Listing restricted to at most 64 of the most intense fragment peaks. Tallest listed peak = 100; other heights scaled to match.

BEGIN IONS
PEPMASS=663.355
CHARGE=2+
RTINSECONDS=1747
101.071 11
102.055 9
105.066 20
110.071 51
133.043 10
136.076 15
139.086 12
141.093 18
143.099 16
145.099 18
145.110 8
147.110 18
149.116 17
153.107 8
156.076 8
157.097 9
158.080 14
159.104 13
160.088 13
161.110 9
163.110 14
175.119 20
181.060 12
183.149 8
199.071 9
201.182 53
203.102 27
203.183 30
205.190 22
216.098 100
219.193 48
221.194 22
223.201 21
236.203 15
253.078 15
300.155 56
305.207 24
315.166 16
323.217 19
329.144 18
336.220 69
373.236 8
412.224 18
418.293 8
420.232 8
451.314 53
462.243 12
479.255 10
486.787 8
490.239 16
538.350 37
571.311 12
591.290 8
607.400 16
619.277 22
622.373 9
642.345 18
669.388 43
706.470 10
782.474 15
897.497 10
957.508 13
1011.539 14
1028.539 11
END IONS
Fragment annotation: 101.07 (Q immonium), 199.07 (b(2)-NH3), 216.10 (b(2)), 315.17 (b(3)), 329.14 (internal VND), 451.31 (y(1)), 538.35 (y(2)), 669.39 (y(3)), 782.47 (y(4)), 897.50 (y(5)), 1011.54 (y(6))
Shortlist:
  SQVNDIMSK(+304.21) (very high)
Theoretical neutral mass: 1324.6964 Da
Organism: Penaeus vannamei
Neutral mass: 1324.695 Da

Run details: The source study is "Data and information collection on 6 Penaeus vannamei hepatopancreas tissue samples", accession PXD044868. Source species: Penaeus vannamei. The sample: material: hepatopancreas; treatment: white spot syndrome virus infection; time: 12 h post infection. Proteins were subjected to digestion with trypsin. The peptides were measured on Q Exactive HF.